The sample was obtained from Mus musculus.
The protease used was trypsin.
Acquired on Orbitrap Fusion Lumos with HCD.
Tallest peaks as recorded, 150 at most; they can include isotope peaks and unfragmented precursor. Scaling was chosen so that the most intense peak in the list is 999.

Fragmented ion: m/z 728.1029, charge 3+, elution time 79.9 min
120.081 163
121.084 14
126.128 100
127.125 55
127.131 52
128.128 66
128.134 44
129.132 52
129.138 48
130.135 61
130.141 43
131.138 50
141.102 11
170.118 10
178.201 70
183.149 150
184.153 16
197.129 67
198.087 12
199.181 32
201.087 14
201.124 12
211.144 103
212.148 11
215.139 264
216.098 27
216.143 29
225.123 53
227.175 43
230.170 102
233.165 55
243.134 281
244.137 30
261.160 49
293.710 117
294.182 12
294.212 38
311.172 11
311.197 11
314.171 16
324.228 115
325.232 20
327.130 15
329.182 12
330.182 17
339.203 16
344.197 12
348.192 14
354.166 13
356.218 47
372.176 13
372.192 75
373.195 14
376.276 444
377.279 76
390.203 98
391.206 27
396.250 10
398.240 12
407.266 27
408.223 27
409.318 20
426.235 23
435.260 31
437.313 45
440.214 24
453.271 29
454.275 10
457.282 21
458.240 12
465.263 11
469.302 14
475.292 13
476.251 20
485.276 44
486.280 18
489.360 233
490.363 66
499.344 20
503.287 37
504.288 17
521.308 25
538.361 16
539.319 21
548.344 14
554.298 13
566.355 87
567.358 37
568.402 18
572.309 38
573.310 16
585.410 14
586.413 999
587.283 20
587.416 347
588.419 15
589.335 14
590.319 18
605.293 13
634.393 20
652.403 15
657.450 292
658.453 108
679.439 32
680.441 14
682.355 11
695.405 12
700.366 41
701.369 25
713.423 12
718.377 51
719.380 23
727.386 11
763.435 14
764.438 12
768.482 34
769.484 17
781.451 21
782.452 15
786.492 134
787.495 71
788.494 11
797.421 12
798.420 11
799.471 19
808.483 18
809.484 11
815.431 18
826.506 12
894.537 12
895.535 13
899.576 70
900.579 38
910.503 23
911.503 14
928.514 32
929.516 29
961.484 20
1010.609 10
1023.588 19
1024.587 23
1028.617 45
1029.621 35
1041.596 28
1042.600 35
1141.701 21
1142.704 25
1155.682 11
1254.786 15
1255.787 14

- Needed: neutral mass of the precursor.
  With 1.00728 as the proton mass, (m/z − 1.00728) × 3 = 2181.287 Da.

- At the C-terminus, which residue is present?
  K (lysine).

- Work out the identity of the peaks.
  376.276 y(1) +K[+229.1629]
489.360 y(2) +L
586.413 y(3) +P
293.710 y(3)^2
657.450 y(4) +A
786.492 y(5) +E
899.576 y(6) +L
1028.617 y(7) +E
1141.701 y(8) +L
1254.786 y(9) +L
243.134 b(2) +EI
390.203 b(3) +F
503.287 b(4) +L
590.319 b(5) +S
718.377 b(6) +Q
815.431 b(7) +P
928.514 b(8) +I
1041.596 b(9) +L
568.402 y(3)-18
768.482 y(5)-18
1010.609 y(7)-18
225.123 b(2)-18
372.192 b(3)-18
485.276 b(4)-18
572.309 b(5)-18
700.366 b(6)-18
797.421 b(7)-18
910.503 b(8)-18
1023.588 b(9)-18
215.139 a(2)
475.292 a(4)
183.149 internal PI-28
198.087 internal SQ-18
199.181 internal IL-28
201.087 internal EA
201.124 internal LS
211.144 internal PI
216.098 internal SQ
227.175 internal IL
233.165 internal IF-28
261.160 internal IF
311.172 internal LSQ-18
314.171 internal LEA
324.228 internal PIL
329.182 internal LSQ
330.182 internal FLS-18
339.203 internal QPI
348.192 internal FLS
354.166 internal ELE-18
356.218 internal LLE
372.176 internal ELE
426.235 internal LSQP
437.313 internal PILL
469.302 internal ILLE
476.251 internal FLSQ
566.355 internal PILLE
679.439 internal PILLEL
120.081 imm(F)
230.170 whole tag
126.128 reporter ion
127.125 reporter ion
127.131 reporter ion
128.128 reporter ion
128.134 reporter ion
129.132 reporter ion
129.138 reporter ion
130.135 reporter ion
130.141 reporter ion
131.138 reporter ion
121.084 imm(F) iso1
184.153 internal PI-28 iso1
212.148 internal PI iso1
216.143 a(2) iso1
244.137 b(2) iso1
294.212 y(3)^2 iso1
325.232 internal PIL iso1
373.195 b(3)-18 iso1
377.279 y(1) iso1
391.206 b(3) iso1
486.280 b(4)-18 iso1
490.363 y(2) iso1
504.288 b(4) iso1
567.358 internal PILLE iso1
573.310 b(5)-18 iso1
587.416 y(3) iso1
588.419 y(3) iso2
658.453 y(4) iso1
680.441 internal PILLEL iso1
701.369 b(6)-18 iso1
719.380 b(6) iso1
769.484 y(5)-18 iso1
787.495 y(5) iso1
788.494 y(5) iso2
798.420 b(7)-18 iso1
900.579 y(6) iso1
911.503 b(8)-18 iso1
929.516 b(8) iso1
1024.587 b(9)-18 iso1
1029.621 y(7) iso1
1042.600 b(9) iso1
1142.704 y(8) iso1
1255.787 y(9) iso1

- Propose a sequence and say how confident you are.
  EIFLSQPILLELEAPLK[+229.1629], 99%

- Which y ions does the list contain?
  y1, y2, y3, y4, y5, y6, y7, y8 and y9.

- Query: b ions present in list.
  b2, b3, b4, b5, b6, b7, b8 and b9.

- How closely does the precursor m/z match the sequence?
  The calculated m/z is 728.1027, so the error is +0.2 ppm.

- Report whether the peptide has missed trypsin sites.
  Zero.